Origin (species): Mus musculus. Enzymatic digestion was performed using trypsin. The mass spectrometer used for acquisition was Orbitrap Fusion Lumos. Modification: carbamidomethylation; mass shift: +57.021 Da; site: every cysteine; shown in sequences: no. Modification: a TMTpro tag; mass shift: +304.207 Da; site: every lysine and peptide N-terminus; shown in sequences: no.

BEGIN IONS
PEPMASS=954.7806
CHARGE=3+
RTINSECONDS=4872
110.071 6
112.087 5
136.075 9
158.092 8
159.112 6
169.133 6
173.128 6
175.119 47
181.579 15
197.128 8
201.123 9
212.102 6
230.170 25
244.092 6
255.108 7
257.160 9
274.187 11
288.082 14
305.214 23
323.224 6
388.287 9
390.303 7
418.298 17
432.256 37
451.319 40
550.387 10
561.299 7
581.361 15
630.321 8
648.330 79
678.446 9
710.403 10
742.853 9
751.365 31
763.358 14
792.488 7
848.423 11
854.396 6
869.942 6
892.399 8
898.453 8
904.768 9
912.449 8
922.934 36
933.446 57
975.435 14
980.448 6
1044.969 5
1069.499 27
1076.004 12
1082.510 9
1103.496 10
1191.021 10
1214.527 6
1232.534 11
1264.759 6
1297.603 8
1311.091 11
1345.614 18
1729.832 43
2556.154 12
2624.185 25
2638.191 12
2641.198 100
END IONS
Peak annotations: 175.119 y1, 274.187 y2, 432.256 y4, 561.299 y5, 648.330 y6, 763.358 y7, 892.399 y8, 418.298 b1, 581.361 b2, 710.403 b3, 1069.499 b6, 1297.603 b8, 848.423 b11²⁺, 912.449 b12²⁺, 158.092 y1-NH3, 257.160 y2-NH3, 630.321 y6-H2O, 975.435 y9-CH4SO, 1103.496 y10-CH4SO, 1232.534 y11-CH4SO, 1345.614 y12-CH4SO, 1729.832 y15-CH4SO, 390.303 a1, 933.446 precursor-CH4SO³⁺, 112.087 R-NH3 immonium, 136.075 Y immonium, 305.214 intact tag
Best hit: LYEEDDLDRLEQM(ox)EDSEGTVR, 99%
Modifications: oxidation on M13 | Chemical formula: C112[13C]7H189N29[15N]2O48S | Monoisotopic mass: 2861.3198 Da | Error: +0.1 ppm | Cleavages seen: 14 of 20 | Protein's organism: Mus musculus | Neutral mass: 2861.320 Da | Stretches of unproven order: E4-D6, L7-D8, R9-E11, G18-T19